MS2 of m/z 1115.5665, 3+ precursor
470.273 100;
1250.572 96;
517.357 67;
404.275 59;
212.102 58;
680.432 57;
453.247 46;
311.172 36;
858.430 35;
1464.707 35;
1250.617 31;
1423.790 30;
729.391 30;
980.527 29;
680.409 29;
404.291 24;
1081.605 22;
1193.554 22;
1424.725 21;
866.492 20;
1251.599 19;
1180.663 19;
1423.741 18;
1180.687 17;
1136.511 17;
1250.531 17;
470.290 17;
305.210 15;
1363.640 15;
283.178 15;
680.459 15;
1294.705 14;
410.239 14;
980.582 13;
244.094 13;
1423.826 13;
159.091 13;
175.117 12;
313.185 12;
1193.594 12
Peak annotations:
175.117,y1
470.273,y4
729.391,y7
858.430,y8
1136.511,y10
1193.554,y11
1250.572,y12
1363.640,y13
1464.707,y14
404.275,b1
517.357,b2
680.432,b3
866.492,b4
1081.605,b6
1180.663,b7
1294.705,b8
1423.741,b9
453.247,y4-NH3
212.102,internal PN
244.094,internal NE
311.172,internal PNV
159.091,W immonium
305.210,intact tag
Leading candidate: [iTRAQ8plex]-VLYWNTVNEPNVFTIGGYDEGTTPPTR, probability 0.99
Modifications: an iTRAQ 8-plex tag on the N-terminus; Intensity explained: 71%; Backbone bonds with an ion: 17 of 26; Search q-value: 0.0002; Order taken from the database: N5-T6, P10-F13, Y18-D19, G21-T23, P24-T26

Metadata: Sampled organism(s): Arachis hypogaea. Cleavage enzyme: trypsin. Run on TripleTOF 5600.